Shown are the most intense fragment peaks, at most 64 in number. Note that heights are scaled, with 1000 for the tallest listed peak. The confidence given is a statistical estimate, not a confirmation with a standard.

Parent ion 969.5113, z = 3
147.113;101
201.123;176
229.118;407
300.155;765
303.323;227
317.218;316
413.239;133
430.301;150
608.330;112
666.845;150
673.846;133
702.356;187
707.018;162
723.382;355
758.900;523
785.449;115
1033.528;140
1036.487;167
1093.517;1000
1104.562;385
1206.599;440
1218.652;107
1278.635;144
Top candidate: DIALPVLHMPQMVALALGC(cam)TESEIGLK
Chance of being right: 99%
Modifications: carbamidomethylation on C19; Molecular formula: C128H216N32O38S3; Error: +0.2 ppm; Explained intensity: 75%; Bond coverage: 13 of 26; Precursor neutral mass: 2905.512 Da
Peak identities:
1093.517	y10
300.155	b3
758.900	b14++
1206.599	y11
229.118	b2
723.382	b13++
317.218	y3
201.123	a2
1036.487	y9
430.301	y4
413.239	b4
673.846	b12++
608.330	b11++
147.113	y1

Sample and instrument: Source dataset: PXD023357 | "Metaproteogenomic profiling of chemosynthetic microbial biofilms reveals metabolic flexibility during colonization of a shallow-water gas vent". Sample conditions: organism: microbial mat metagenome (Epsilon- and Gammaproteobacteria); material: filamentous microbial biofilm; setting: shallow-water marine gas vent, about 3 m depth; extract: total protein, Laemmli buffer and urea, in-gel trypsin digest; method: label-free nanoLC-MS/MS, C18, Q Exactive HF, data-dependent acquisition. Digest: trypsin.